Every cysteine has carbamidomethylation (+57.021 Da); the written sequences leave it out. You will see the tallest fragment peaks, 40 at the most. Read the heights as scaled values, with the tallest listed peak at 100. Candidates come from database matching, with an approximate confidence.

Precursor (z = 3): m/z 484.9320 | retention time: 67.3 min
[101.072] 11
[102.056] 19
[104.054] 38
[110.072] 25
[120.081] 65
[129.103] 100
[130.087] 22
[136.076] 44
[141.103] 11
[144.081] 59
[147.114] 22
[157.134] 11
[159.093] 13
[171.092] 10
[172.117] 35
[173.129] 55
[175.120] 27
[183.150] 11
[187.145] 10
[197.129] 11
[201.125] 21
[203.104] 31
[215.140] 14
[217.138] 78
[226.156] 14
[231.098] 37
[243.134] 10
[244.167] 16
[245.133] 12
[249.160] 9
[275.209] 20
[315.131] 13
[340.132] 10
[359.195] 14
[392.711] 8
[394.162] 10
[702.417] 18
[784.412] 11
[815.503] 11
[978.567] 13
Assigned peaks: 147.114 -> y1 +K, 275.209 -> y2 +K, 702.417 -> y6, 815.503 -> y7 +I, 978.567 -> y8 +Y, 245.133 -> b2 +MI, 129.103 -> y1-H2O, 130.087 -> y1-NH3, 217.138 -> a2, 315.131 -> int NEA, 394.162 -> int TEY, 102.056 -> imm(E), 104.054 -> imm(M), 136.076 -> imm(Y)
Putative peptide: MITEYINEALKK, probability 0.99
Modifications: none; Calculated monoisotopic mass: 1451.7694 Da; Backbone bonds with an ion: 6 of 11; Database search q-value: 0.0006; Organism: Kuenenia stuttgartiensis

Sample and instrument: Species listed for the study: Candidatus Kuenenia stuttgartensis and Candidatus Brocadia sapporoensis. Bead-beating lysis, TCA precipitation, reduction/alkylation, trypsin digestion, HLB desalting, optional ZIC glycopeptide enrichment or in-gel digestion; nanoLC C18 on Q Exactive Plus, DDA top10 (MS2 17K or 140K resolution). The sample: material: enrichment culture biomass. The protease used was trypsin. Dissociation method: HCD.